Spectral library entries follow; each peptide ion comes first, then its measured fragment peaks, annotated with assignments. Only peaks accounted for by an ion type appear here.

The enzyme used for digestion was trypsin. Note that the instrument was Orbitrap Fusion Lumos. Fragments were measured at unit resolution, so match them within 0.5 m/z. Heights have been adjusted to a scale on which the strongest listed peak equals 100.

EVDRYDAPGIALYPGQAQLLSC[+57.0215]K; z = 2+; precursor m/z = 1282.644
<147.17, 15.8> y_1+;
<307.23, 41.0> y_2+;
<394.22, 69.0> y_3+;
<395.14, 10.2> y_3+ M+1;
<482.21, 20.7> b_4-H2O+;
<489.26, 14.3> y_4-H2O+;
<500.19, 12.4> b_4+;
<507.20, 33.4> y_4+;
<508.21, 7.0> y_4+ M+1;
<620.28, 17.5> y_5+;
<731.37, 16.3> y_6-NH3+;
<748.38, 12.1> y_6+;
<760.24, 10.2> b_6-H2O+;
<761.22, 10.4> b_6-NH3+;
<778.21, 100.0> b_6+;
<779.21, 53.5> b_6+ M+1;
<819.38, 12.6> y_7+;
<849.35, 27.8> b_7+;
<850.38, 6.5> b_7+ M+1
P(correct): 99%

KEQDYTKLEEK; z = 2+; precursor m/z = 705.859
<129.05, 100.0> y_1-H2O+;
<147.14, 28.9> y_1+;
<240.17, 72.1> b_2-H2O+;
<258.22, 49.1> b_2+;
<276.15, 41.0> y_2+;
<368.08, 18.1> b_3-H2O+;
<387.24, 24.8> y_3-H2O+;
<405.22, 37.6> y_3+;
<501.30, 34.8> b_4+;
<518.17, 45.4> y_4+;
<577.35, 19.9> y_9++;
<632.93, 43.6> b_10++ or y_10-H2O++;
<646.45, 32.2> y_5+;
<697.19, 49.3> precursor-H2O++;
<747.29, 54.7> y_6+;
<765.17, 22.2> b_6+;
<910.47, 18.7> y_7+
P(correct): 99%

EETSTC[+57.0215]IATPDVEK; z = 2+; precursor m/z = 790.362
<147.21, 7.0> y_1+;
<231.08, 13.6> a_2+;
<241.13, 7.0> b_2-H2O+;
<258.14, 11.9> y_2-H2O+;
<259.05, 17.6> b_2+;
<342.17, 20.4> b_3-H2O+;
<360.02, 9.4> b_3+;
<375.19, 17.4> y_3+;
<429.17, 8.1> b_4-H2O+;
<490.25, 7.4> y_4+;
<569.26, 7.5> y_5-H2O+;
<587.23, 100.0> y_5+;
<670.41, 6.2> y_6-H2O+;
<688.27, 31.2> y_6+;
<741.42, 6.2> y_7-H2O+;
<759.39, 53.0> y_7+;
<872.47, 19.6> y_8+
P(correct): 99%

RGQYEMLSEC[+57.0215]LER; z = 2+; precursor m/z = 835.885
<129.07, 3.0> a_1+;
<157.10, 8.0> y_1-H2O+;
<175.15, 40.2> y_1+;
<186.16, 3.8> a_2+;
<197.14, 4.3> b_2-NH3+;
<286.08, 3.0> y_2-H2O+;
<287.13, 6.1> y_2-NH3+;
<304.29, 4.1> y_2+;
<400.21, 5.0> y_3-NH3+;
<577.29, 12.3> y_4+;
<617.23, 4.1> b_5-NH3+;
<634.20, 10.8> b_5+;
<765.28, 7.1> b_6+;
<827.29, 100.0> precursor-H2O++;
<850.47, 10.4> a_7+;
<878.29, 8.6> b_7+
P(correct): 99%